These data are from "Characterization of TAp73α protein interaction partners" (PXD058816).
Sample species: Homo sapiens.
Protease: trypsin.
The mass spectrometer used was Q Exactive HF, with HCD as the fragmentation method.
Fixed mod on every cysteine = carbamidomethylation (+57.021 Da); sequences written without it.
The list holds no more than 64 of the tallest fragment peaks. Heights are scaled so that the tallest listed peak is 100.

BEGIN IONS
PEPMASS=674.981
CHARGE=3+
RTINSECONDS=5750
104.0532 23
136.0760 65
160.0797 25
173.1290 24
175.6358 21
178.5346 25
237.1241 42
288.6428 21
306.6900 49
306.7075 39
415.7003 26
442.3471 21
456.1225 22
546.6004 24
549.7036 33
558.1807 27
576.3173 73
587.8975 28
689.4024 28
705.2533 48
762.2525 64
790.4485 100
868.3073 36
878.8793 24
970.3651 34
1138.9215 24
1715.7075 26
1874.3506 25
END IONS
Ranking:
#1 APCCGDTPSSTVTLGCLVK 0.60
Fragment annotation: 576.3173 -> y5, 689.4024 -> y6, 762.2525 -> b7, 790.4485 -> y7